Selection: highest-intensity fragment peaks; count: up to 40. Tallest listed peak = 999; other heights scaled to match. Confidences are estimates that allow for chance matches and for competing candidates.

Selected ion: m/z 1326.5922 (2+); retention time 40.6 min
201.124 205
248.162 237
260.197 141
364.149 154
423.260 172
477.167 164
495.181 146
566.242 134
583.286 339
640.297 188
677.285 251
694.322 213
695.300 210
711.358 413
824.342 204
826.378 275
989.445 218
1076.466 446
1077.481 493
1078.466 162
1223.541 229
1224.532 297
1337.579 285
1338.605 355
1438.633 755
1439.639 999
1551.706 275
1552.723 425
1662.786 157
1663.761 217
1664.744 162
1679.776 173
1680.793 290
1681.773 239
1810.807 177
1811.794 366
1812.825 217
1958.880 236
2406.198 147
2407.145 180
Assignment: SIYDSEFMQITNFSYDQC(cam)YLK [0.99]
Theoretical neutral mass: 2651.1560 Da
Share of listed intensity explained: 61%
Bond coverage: 16 of 20
Precursor neutral mass: 2651.170 Da
Identified fragments:
m/z 1439.639: y11 iso1
m/z 1438.633: y11
m/z 1076.466: y8
m/z 711.358: y5
m/z 583.286: y4
m/z 1337.579: y10
m/z 826.378: y6
m/z 1551.706: y12
m/z 677.285: b6-H2O
m/z 1223.541: y9
m/z 989.445: y7
m/z 1663.761: b14
m/z 694.322: y5-NH3
m/z 695.300: b6
m/z 201.124: b2
m/z 824.342: b7-H2O
m/z 1810.807: y14
m/z 1679.776: y13
m/z 423.260: y3
m/z 1078.466: y17-H2O 2+
m/z 364.149: int(SEF)
m/z 260.197: y2
m/z 566.242: b5

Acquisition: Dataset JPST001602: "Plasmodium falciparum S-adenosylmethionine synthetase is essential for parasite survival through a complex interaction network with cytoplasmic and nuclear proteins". The peptides come from proteins digested with trypsin. Fragmentation technique: HCD.